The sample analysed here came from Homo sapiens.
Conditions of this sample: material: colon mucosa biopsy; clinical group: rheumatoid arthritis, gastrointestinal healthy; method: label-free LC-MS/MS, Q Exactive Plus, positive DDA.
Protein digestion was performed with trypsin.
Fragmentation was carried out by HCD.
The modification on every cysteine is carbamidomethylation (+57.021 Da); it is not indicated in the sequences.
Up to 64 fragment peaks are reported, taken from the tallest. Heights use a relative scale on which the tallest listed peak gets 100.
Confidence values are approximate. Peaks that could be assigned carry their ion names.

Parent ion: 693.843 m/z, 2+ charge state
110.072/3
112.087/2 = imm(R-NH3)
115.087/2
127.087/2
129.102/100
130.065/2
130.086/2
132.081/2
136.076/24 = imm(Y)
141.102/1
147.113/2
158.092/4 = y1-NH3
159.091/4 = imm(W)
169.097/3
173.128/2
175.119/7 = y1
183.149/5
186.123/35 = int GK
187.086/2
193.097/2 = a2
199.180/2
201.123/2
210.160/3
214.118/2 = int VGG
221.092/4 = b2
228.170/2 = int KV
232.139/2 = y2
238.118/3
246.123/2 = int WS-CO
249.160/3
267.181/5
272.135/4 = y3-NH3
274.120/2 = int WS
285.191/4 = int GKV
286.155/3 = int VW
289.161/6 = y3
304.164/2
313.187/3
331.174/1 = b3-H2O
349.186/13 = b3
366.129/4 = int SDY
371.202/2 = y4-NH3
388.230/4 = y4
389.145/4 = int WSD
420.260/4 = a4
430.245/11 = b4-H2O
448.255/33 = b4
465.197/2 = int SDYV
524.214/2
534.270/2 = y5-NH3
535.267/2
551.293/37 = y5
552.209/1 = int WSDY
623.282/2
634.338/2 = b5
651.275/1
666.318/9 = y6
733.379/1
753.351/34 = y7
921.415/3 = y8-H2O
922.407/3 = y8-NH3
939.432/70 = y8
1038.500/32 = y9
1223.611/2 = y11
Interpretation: YGKVWSDYVGGR 99%
PTMs: none; Calculated mass: 1385.6728 Da; From protein: Zymogen granule membrane protein 16 (ZG16, O60844)